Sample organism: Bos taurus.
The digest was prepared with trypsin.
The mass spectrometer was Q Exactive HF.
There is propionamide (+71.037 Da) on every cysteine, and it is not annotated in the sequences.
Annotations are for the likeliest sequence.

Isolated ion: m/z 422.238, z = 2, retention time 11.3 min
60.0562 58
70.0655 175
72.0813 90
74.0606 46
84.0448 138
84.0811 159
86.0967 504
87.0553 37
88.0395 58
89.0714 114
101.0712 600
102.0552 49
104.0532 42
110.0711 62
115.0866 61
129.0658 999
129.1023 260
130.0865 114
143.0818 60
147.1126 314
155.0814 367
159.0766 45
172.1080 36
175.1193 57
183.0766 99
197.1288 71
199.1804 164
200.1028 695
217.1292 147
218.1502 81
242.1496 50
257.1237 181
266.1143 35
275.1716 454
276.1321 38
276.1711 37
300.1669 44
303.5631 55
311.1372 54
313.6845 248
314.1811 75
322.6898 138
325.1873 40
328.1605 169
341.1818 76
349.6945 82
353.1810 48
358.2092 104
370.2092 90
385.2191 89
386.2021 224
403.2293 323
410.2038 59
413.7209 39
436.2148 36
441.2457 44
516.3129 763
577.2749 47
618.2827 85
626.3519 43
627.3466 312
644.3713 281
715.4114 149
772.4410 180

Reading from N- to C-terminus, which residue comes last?
K, lysine.

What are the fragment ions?
129.0658 [b2]; 516.3129 [y5]; 200.1028 [b3]; 101.0712 [a2]; 86.0967 [imm(L/I)]; 275.1716 [y3]; 403.2293 [y4]; 147.1126 [y1]; 627.3466 [y6-NH3]; 644.3713 [y6]; 129.1023 [y1-H2O]; 386.2021 [y4-NH3]; 257.1237 [internal GAQ]; 328.1605 [b4]; 84.0811 [imm(K-NH3)]; 715.4114 [y7]; 322.6898 [y6²⁺]; 84.0448 [imm(Q-NH3)]; 130.0865 [y1-NH3]; 358.2092 [y7²⁺]; 370.2092 [internal QIQ]; 385.2191 [y4-H2O]; 349.6945 [y7-NH3²⁺]; 218.1502 [y2]; 311.1372 [b4-NH3]; 242.1496 [internal QI]; 300.1669 [a4]; 441.2457 [b5]; 413.7209 [precursor-NH3²⁺]; 172.1080 [a3]

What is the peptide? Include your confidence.
#1 AGAQIQGAK: confident, 99%

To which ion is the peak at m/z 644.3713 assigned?
Ion y6 is the peak at m/z 644.3713: the last 6 residues (QIQGAK), charge 1+.

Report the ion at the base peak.
The annotation at m/z 129.0658 is b2, which stands for the first 2 residues (AG), charge 1+.

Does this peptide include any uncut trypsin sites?
No, none.